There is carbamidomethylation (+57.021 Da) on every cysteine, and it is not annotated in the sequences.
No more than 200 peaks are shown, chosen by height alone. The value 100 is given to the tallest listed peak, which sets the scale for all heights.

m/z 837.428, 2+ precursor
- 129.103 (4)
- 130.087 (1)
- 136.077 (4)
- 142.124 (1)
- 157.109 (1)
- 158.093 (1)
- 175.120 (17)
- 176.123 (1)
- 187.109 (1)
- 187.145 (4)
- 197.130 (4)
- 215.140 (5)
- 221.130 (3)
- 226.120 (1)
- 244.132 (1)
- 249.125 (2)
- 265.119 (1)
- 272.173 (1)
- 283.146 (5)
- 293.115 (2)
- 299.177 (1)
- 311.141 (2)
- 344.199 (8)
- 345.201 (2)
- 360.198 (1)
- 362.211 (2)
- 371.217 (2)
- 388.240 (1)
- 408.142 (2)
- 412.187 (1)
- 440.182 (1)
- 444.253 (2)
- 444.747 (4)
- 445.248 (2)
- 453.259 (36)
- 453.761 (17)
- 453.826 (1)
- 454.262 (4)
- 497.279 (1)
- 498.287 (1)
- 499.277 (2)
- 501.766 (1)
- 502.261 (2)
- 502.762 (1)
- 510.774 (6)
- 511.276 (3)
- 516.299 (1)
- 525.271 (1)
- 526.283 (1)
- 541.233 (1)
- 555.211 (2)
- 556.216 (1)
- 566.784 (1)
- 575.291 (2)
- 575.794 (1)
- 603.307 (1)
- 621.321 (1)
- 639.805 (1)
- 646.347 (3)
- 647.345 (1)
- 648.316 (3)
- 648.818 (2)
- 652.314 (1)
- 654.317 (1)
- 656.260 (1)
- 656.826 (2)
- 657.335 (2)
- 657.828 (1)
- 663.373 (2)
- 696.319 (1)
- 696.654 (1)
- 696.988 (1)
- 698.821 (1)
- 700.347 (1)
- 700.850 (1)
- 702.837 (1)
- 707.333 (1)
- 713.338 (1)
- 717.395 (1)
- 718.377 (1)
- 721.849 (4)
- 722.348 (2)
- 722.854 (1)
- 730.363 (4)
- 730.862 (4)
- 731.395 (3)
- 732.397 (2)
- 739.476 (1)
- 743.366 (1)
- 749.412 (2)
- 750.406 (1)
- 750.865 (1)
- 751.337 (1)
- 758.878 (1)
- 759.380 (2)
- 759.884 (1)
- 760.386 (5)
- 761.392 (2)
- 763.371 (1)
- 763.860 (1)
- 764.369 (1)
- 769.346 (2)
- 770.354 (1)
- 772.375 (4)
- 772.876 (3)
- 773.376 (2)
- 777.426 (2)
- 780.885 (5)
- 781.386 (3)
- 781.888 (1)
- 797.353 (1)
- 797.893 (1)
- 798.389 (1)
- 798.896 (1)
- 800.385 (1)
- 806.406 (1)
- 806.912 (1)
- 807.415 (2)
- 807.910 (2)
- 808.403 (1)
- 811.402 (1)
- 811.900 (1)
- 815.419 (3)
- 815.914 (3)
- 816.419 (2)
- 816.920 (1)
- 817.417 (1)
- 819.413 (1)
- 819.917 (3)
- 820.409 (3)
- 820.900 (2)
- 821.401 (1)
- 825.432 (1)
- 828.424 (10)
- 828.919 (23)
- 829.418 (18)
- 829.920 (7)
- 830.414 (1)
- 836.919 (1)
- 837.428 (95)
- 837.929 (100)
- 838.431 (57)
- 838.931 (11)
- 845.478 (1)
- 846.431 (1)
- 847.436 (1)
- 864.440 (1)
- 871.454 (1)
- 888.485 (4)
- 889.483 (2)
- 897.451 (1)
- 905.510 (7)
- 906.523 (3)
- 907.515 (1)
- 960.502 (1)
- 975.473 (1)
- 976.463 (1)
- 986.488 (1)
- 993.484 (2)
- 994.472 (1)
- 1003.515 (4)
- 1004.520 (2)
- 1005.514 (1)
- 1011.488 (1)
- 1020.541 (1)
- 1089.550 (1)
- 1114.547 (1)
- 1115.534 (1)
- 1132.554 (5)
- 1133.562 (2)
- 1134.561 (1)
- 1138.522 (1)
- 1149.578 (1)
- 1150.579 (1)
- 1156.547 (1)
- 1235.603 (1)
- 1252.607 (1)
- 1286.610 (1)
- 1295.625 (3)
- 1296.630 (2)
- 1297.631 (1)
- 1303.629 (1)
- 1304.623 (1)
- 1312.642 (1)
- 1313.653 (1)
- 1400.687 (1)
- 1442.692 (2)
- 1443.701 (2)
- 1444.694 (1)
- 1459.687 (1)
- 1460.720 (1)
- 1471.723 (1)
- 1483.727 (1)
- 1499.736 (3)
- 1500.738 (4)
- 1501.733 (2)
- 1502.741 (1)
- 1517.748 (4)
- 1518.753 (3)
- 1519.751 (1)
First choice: ITFYEDKNFQGRR
Confidence: 0.99
Alternative assignments: none in contention
Modified residues: none; Calculated monoisotopic mass: 1672.8322 Da; Cleavages seen: 10 of 12; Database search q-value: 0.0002; From protein: Gamma-crystallin S (CRYGS, P22914); Location: 8-20; Neutral mass: 1672.841 Da; Order not fixed by the main ion series: K7-N8, G11-R12
Peak assignments:
| m/z | ion |
|---|---|
| 175.120 | y1 |
| 388.240 | y3 |
| 516.299 | y4 |
| 663.373 | y5 |
| 905.510 | y7 |
| 453.259 | y7++ |
| 1020.541 | y8 |
| 510.774 | y8++ |
| 1149.578 | y9 |
| 575.291 | y9++ |
| 1312.642 | y10 |
| 656.826 | y10++ |
| 730.363 | y11++ |
| 780.885 | y12++ |
| 215.140 | b2 |
| 362.211 | b3 |
| 525.271 | b4 |
| 654.317 | b5 |
| 769.346 | b6 |
| 1011.488 | b8 |
| 1286.610 | b10 |
| 1499.736 | b12 |
| 157.109 | y1-H2O |
| 158.093 | y1-NH3 |
| 371.217 | y3-NH3 |
| 499.277 | y4-NH3 |
| 646.347 | y5-NH3 |
| 760.386 | y6-NH3 |
| 888.485 | y7-NH3 |
| 444.747 | y7-NH3++ |
| 1003.515 | y8-NH3 |
| 501.766 | y8-H2O++ |
| 502.261 | y8-NH3++ |
| 1132.554 | y9-NH3 |
| 566.784 | y9-NH3++ |
| 1295.625 | y10-NH3 |
| 648.316 | y10-NH3++ |
| 1442.692 | y11-NH3 |
| 721.849 | y11-NH3++ |
| 772.375 | y12-NH3++ |
| 197.130 | b2-H2O |
| 344.199 | b3-H2O |
| 751.337 | b6-H2O |
| 993.484 | b8-H2O |
| 187.145 | a2 |
| 497.279 | a4 |
| 828.424 | precursor-H2O++ |
| 828.919 | precursor-NH3++ |
| 837.428 | precursor++ |
| 221.130 | int TF-CO |
| 244.132 | int DK |
| 249.125 | int TF |
| 265.119 | int YE-CO |
| 283.146 | int FY-CO |
| 293.115 | int YE |
| 311.141 | int FY |
| 408.142 | int YED |
| 412.187 | int TFY |
| 440.182 | int FYE |
| 541.233 | int TFYE |
| 555.211 | int FYED |
| 136.077 | immonium Y |
| 176.123 | y1 isotope |
| 345.201 | b3-H2O isotope |
| 445.248 | y7-NH3++ isotope |
| 453.761 | y7++ isotope |
| 454.262 | y7++ 2nd isotope |
| 498.287 | a4 isotope |
| 502.762 | y8-NH3++ isotope |
| 511.276 | y8++ isotope |
| 556.216 | int FYED isotope |
| 575.794 | y9++ isotope |
| 647.345 | y5-NH3 isotope |
| 648.818 | y10-NH3++ isotope |
| 722.348 | y11-NH3++ isotope |
| 722.854 | y11-NH3++ 2nd isotope |
| 730.862 | y11++ isotope |
| 761.392 | y6-NH3 isotope |
| 770.354 | b6 isotope |
| 772.876 | y12-NH3++ isotope |
| 773.376 | y12-NH3++ 2nd isotope |
| 781.386 | y12++ isotope |
| 781.888 | y12++ 2nd isotope |
| 829.418 | precursor-NH3++ isotope |
| 829.920 | precursor-NH3++ 2nd isotope |
| 837.929 | precursor++ isotope |
| 838.431 | precursor++ 2nd isotope |
| 838.931 | precursor++ 3rd isotope |
| 889.483 | y7-NH3 isotope |
| 1004.520 | y8-NH3 isotope |
| 1133.562 | y9-NH3 isotope |
| 1134.561 | y9-NH3 2nd isotope |
| 1150.579 | y9 isotope |
| 1296.630 | y10-NH3 isotope |
| 1297.631 | y10-NH3 2nd isotope |
| 1313.653 | y10 isotope |
| 1443.701 | y11-NH3 isotope |
| 1444.694 | y11-NH3 2nd isotope |
| 1500.738 | b12 isotope |
| 1501.733 | b12 2nd isotope |
| 1502.741 | b12 3rd isotope |

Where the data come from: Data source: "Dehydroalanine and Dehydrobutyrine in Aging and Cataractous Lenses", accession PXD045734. The sample analysed here came from Homo sapiens. The digesting enzyme was trypsin. How were the spectra acquired? On Q Exactive, using HCD.